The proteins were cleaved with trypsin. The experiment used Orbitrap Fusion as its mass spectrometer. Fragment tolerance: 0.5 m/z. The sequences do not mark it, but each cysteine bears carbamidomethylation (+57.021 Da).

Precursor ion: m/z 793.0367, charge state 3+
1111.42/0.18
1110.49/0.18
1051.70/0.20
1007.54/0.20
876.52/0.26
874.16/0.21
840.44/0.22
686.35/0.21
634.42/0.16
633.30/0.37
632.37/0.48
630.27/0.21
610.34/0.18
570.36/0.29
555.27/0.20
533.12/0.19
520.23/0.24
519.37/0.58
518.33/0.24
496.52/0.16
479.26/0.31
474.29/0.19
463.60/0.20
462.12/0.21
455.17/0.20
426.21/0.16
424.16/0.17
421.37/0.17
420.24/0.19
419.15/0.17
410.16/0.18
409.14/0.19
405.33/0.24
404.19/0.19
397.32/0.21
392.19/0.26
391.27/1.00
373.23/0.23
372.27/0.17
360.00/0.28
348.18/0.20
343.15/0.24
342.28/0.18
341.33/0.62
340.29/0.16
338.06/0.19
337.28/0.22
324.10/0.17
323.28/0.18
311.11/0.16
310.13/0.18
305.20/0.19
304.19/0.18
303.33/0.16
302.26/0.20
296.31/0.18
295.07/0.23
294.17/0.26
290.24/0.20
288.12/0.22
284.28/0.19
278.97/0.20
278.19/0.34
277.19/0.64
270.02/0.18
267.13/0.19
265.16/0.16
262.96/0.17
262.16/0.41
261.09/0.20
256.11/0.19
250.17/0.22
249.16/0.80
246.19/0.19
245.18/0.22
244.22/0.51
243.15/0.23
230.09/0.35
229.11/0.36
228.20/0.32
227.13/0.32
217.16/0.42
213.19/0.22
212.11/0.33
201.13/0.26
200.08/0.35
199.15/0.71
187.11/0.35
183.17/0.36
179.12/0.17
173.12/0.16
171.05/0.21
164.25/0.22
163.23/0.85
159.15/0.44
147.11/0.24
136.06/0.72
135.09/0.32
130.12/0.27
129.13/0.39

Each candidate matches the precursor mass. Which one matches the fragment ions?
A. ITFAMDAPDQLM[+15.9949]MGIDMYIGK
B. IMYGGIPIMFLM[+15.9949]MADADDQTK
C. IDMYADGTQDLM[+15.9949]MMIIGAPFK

Answer: C (IDMYADGTQDLM[+15.9949]MMIIGAPFK). Looking at matched b and y ions, we get 3 for A, 4 for B and 13 for C.

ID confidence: 85%
Other contenders: IDMYADGTQDLMM[+15.9949]MIIGAPFK [10%]
Annotated peaks under the best match:
y_1-H2O	129.13
Y immonium	136.06
y_1	147.11
b_2	229.11
y_2	294.17
y_3-H2O or y_7++	373.23
y_3	391.27
y_3 iso1	392.19
y_4	462.12
y_5	519.37
y_5 iso1	520.23
y_6	632.37
y_8	876.52
y_9	1007.54
b_10	1110.49